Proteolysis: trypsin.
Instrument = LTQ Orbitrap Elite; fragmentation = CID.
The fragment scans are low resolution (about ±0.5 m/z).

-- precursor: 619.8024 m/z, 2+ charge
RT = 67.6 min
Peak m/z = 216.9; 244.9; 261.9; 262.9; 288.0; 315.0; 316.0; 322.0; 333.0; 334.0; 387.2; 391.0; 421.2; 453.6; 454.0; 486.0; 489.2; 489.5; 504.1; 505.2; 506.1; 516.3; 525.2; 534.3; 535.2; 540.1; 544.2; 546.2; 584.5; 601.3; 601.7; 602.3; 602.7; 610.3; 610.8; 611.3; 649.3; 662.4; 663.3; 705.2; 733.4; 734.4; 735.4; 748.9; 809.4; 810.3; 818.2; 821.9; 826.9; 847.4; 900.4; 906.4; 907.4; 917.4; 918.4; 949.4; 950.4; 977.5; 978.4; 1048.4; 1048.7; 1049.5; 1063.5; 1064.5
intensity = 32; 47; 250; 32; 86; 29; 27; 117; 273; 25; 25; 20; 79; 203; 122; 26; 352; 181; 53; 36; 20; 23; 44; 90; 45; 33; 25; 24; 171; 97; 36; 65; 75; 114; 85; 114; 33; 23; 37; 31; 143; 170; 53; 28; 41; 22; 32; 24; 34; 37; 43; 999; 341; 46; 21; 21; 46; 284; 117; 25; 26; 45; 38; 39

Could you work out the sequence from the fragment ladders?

With a charge of 2+, the precursor at m/z 619.8024 amounts to 1237.590 Da as a neutral molecule.

Take water plus a proton (19.018) as the start and read the y series from the C-terminus:
y2 322.0: +303.0 = possibly F + R, or M(+15.99) + R (order not shown)
y3 421.2: +99.2 = V
y4 534.3: +113.1 = L/I
y5 649.3: +115.0 = D
y6 809.4: +160.1 = C(+57.02)
y7 906.4: +97.0 = P
y8 977.5: +71.1 = A
Remainder from the last y ion to MH+: 261.1 = possibly C(+57.02) + T, or F + N, or M(+15.99) + N (order not shown)

b ladder, starting at 1.007 for a proton, read from the N-terminus:
b2 261.9: +260.9 = possibly C(+57.02) + T, or F + N, or M(+15.99) + N (order not shown)
b3 333.0: +71.1 = A
b 705.2: +372.2 = tentatively W + W
b 818.2: +113.0 = L/I
b 917.4: +99.2 = V
b 1064.5: +147.1 = F
The last b ion falls 156.1 short of MH+ minus water, which corresponds to R

Partial sequence: (260.9 Da)APC(cam)DLVFR. Read L as L or I.

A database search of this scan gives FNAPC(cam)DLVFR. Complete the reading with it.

260.9 Da is FN, whose residues add up to 261.111.
The whole peptide comes to 1237.591 Da, against 1237.590 measured.

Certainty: firm, 99%
Fragment annotation: 322.0 y2, 421.2 y3, 534.3 y4, 649.3 y5, 809.4 y6, 906.4 y7, 453.6 y7++, 977.5 y8, 489.2 y8++, 261.9 b2, 333.0 b3, 705.2 b6, 818.2 b7, 917.4 b8, 1064.5 b9, 516.3 y4-H2O, 244.9 b2-NH3, 315.0 b3-H2O, 900.4 b8-NH3, 610.8 parent-H2O++, 810.3 y6 13C, 907.4 y7 13C, 918.4 b8 13C, 978.4 y8 13C